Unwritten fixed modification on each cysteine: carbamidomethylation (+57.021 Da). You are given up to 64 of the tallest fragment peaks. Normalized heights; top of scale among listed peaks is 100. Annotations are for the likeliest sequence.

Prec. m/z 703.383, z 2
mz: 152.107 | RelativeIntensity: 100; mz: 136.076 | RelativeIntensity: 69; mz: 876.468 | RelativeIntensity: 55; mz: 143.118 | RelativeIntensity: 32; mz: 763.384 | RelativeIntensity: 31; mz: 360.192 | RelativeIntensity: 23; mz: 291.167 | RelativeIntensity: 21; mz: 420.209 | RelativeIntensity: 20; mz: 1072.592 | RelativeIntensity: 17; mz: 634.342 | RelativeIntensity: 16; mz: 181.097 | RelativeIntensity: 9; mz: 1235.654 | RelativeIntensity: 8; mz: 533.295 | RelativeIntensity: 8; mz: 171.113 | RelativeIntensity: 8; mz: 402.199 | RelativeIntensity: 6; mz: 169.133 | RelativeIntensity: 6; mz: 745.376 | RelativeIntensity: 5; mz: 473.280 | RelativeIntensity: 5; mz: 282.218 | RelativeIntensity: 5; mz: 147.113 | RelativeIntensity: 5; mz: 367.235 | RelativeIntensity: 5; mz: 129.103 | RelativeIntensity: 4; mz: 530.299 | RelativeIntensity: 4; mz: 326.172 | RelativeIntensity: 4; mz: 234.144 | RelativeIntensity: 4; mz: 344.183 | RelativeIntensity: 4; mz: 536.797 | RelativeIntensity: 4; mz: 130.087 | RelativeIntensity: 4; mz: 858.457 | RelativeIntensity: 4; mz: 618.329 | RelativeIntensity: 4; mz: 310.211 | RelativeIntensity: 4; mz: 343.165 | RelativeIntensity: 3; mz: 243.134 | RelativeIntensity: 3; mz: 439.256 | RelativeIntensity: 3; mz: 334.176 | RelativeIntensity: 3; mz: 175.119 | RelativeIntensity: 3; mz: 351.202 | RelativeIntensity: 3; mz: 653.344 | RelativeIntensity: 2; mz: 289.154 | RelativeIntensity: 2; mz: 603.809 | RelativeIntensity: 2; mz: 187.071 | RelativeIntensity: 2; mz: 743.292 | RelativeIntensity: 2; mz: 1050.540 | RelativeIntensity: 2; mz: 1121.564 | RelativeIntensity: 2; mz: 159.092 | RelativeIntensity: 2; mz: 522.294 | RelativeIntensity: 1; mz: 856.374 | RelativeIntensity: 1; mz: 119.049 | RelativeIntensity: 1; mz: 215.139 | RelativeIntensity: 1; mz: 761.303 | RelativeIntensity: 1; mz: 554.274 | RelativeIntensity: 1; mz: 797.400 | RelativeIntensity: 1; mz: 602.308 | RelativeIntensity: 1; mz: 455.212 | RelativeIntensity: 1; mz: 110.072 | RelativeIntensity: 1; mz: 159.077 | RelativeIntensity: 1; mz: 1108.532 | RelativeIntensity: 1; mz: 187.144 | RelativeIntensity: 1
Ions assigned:
| m/z | ion |
|---|---|
| 147.113 | y1+ +K |
| 234.144 | y2+ +S |
| 291.167 | y3+ +G |
| 420.209 | y4+ +E |
| 533.295 | y5+ +I |
| 634.342 | y6+ +T |
| 763.384 | y7+ +E |
| 876.468 | y8+ +L |
| 1072.592 | y9+ +K[Crotonyl] |
| 536.797 | y9++ |
| 1235.654 | y10+ +Y |
| 618.329 | y10++ |
| 171.113 | b2+ +GI |
| 334.176 | b3+ +Y |
| 530.299 | b4+ +K[Crotonyl] |
| 129.103 | y1-H2O+ |
| 130.087 | y1-NH3+ |
| 402.199 | y4-H2O+ |
| 745.376 | y7-H2O+ |
| 858.457 | y8-H2O+ |
| 143.118 | a2+ |
| 159.077 | internal EG-CO |
| 187.071 | internal EG |
| 187.144 | internal TI-CO |
| 215.139 | internal TI |
| 243.134 | internal LE |
| 282.218 | internal K[Crotonyl]L-CO |
| 310.211 | internal K[Crotonyl]L |
| 326.172 | internal LET-H2O |
| 344.183 | internal LET |
| 360.192 | internal YK[Crotonyl] |
| 439.256 | internal K[Crotonyl]LE |
| 136.076 | imm(Y) |
Possible sequences:
#1 GIYK[Crotonyl]LETIEGSK	0.99
Modified residues: crotonylation on K4
Elemental formula: C64H104N14O21
Monoisotopic mass: 1404.7500 Da
Explained intensity: 71%
Cleavages seen: 10 of 11
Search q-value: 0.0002
Precursor neutral mass: 1404.751 Da
Order taken from the database: G1-I2

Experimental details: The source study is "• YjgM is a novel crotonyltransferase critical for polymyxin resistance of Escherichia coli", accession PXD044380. The analysed material came from Escherichia coli. Experimental condition: material: whole-cell protein; genotype: wild type; extract: crotonyl-lysine peptide enrichment. Digestion: trypsin. Instrument: Q Exactive (fragmentation by HCD).